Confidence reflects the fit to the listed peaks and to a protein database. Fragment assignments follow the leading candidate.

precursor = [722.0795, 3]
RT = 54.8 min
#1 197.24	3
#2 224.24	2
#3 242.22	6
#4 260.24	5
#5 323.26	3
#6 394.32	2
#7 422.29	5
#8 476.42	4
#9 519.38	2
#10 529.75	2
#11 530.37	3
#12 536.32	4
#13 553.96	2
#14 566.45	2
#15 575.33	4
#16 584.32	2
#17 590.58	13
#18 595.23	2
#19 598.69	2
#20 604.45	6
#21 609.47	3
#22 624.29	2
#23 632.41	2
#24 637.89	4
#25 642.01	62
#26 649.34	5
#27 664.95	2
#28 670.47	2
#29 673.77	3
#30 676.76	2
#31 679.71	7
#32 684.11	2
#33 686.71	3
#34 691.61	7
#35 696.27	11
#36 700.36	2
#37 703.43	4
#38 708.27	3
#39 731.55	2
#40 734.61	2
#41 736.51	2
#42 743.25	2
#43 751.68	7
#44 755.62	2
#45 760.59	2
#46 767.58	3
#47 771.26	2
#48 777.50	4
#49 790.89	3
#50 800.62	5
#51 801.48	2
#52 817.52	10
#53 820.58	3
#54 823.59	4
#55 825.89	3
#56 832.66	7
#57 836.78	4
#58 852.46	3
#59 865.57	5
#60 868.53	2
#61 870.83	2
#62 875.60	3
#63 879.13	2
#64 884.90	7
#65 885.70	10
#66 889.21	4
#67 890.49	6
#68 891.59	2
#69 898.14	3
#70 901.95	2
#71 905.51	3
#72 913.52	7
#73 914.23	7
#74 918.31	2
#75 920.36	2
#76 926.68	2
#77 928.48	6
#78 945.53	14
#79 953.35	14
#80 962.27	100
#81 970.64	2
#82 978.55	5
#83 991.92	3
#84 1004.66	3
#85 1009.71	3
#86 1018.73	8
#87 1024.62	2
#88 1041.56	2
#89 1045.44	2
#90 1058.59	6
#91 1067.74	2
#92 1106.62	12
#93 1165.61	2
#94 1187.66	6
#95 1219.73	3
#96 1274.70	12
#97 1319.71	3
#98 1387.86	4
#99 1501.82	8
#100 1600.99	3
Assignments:
260.24  y_2
604.45  y_5
703.43  y_6
817.52  y_7
945.53  y_8
1058.59  y_9
1187.66  y_10
1274.70  y_11
637.89  y_11++
1387.86  y_12
1501.82  y_13
1600.99  y_14
884.90  y_16++
590.58  y_16+++
913.52  y_17++
962.27  y_18++
642.01  y_18+++
1018.73  y_19++
777.50  b_8
890.49  b_9
1106.62  b_11
553.96  b_11++
1219.73  b_12
928.48  y_8-NH3
224.24  b_2-H2O
536.32  a_6
953.35  b_18++ or y_18-H2O++
891.59  b_9 isotope
Assignment: KLPGPAVNLSEIQNVKSELK, 0.99
PTMs: none; Elemental formula: C96H166N26O30; Calculated monoisotopic mass: 2163.2263 Da; Error: -4.5 ppm; Bond coverage: 15 of 19; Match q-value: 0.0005; Protein match: Small muscular protein (SMPX, A0A6J0TBH1); Protein's organism: Pogona vitticeps

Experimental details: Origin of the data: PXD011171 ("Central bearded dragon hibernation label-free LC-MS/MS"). Sample: Pogona vitticeps. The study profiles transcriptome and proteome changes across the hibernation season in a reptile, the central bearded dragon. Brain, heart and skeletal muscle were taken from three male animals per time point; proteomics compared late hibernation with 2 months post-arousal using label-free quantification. Enzymatic digestion was performed using trypsin. Instrument: Orbitrap Fusion Lumos. Fragment tolerance: 0.5 m/z.